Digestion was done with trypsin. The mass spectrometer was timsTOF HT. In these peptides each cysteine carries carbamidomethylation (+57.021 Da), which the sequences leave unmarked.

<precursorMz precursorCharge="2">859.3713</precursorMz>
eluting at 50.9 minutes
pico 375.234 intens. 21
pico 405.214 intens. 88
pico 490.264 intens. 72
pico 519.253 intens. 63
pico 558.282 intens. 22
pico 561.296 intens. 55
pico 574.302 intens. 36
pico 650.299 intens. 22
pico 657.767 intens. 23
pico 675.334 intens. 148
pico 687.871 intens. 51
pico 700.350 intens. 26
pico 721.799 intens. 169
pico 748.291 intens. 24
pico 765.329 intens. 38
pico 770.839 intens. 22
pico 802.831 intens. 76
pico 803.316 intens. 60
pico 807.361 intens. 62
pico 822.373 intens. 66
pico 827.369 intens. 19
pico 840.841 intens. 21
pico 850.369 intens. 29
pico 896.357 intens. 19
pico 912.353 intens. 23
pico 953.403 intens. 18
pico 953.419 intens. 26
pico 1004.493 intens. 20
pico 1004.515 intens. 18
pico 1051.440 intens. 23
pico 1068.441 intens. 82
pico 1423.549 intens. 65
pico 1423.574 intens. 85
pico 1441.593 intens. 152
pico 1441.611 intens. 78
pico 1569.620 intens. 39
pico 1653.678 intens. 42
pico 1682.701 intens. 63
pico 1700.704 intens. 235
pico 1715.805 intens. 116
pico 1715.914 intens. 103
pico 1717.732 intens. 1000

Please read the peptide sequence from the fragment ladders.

At charge 2+, a precursor m/z of 859.3713 gives a neutral mass of 1716.728 Da.

y ions in order from the C-terminus, measured from water plus a proton (19.018):
y 375.234: +356.216 = an unresolved gap
y 490.264: +115.030 = D
y 561.296: +71.032 = A
y 675.334: +114.038 = N
y 822.373: +147.039 = M(+15.99)
y 953.419: +131.046 = M
y 1068.441: +115.022 = D
y 1441.593: +373.152 = an unresolved gap
Whole peptide (MH+) minus the last y ion: 276.14 = tentatively L/I + Y, order unknown

b ions, from the N-terminus, starting at a proton (1.007):
b 405.214: +404.207 = an unresolved gap
b 519.253: +114.039 = N
b 650.299: +131.046 = M
b 765.329: +115.030 = D
b 896.357: +131.028 = M

Between the cleavages of b 405.214 and y 1441.593, by the precursor mass: 128.06 = Q

What the steps support is {276.14}QNMDMM(+15.99)NAD{356.216}; they leave the rest open.

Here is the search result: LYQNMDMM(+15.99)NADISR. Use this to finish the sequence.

276.14 Da is LY, whose residues add up to 276.147.
356.216 Da is ISR, whose residues add up to 356.217.
Whole peptide: calculated 1716.727 Da, measured 1716.728.

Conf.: probable
Other candidates: LYQNMDM(+15.99)MNADISR - unlikely
Interpreted peaks for the leading candidate: {"1717.732": "precursor", "1441.593": "y12", "675.334": "y6", "405.214": "b3", "1423.574": "y12-H2O", "1068.441": "y9", "802.831": "y13²⁺", "490.264": "y4", "822.373": "y7", "519.253": "b4", "561.296": "y5", "765.329": "b6", "850.369": "precursor-H2O²⁺", "953.419": "y8", "748.291": "b6-NH3", "650.299": "b5", "375.234": "y3", "827.369": "precursor-CH4SO²⁺", "896.357": "b7"}